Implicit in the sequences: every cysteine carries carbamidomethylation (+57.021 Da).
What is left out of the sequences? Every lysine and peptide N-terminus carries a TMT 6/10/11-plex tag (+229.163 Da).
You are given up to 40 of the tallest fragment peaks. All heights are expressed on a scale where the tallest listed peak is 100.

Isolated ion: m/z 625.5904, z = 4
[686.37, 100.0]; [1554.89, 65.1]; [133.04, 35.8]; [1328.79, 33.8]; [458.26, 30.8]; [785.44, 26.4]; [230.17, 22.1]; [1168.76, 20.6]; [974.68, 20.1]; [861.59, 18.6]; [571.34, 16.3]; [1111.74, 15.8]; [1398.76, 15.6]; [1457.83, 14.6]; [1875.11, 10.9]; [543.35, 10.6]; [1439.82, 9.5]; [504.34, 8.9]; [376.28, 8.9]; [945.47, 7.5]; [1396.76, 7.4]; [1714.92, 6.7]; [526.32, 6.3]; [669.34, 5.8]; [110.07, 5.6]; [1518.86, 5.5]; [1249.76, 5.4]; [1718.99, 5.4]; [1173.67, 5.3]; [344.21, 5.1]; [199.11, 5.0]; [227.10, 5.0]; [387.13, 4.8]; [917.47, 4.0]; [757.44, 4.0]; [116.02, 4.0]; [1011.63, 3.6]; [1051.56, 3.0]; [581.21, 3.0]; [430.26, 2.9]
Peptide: NNIDVCPECGHLKQK (very strong)
Modifications: only the fixed ones; Calculated monoisotopic mass: 2498.3342 Da; Error: -0.7 ppm; Share of listed intensity explained: 88%; Bond coverage: 14 of 14; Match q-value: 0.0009; Measured neutral mass: 2498.332 Da; Stretches of unproven order: none
Annotated peaks: b4 686.37 | y9 1554.89 | Imm-C(cam) 133.04 | y7 1328.79 | b2 458.26 | b5 785.44 | cleaved tag 230.17 | y6 1168.76 | y4 974.68 | y3 861.59 | b3 571.34 | y5 1111.74 | y8 1457.83 | a3 543.35 | y8-H2O 1439.82 | y2 504.34 | y1 376.28 | b6 945.47 | y10 1714.92 | b4-NH3 669.34 | Imm-H 110.07 | b1 344.21 | PE-CO internal 199.11 | PE internal 227.10 | CPE internal 387.13 | a6 917.47 | a5 757.44 | PECGH internal 581.21 | a2 430.26

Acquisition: Species: Homo sapiens. Sample conditions: strain: iPSC line with NKX2-1 GFP and SFTPC tdTomato reporters; material: iPSC-derived alveolar epithelial type 2 cells; genotype: doxycycline-inducible KRAS G12D in AAVS1; extract: whole proteome; tmt mix: doxycycline vs vehicle. The peptides come from proteins digested with trypsin. The mass spectrometer was Q Exactive HF-X. Multiply charged fragments may be listed at their singly charged m/z, since the data were charge-deconvoluted.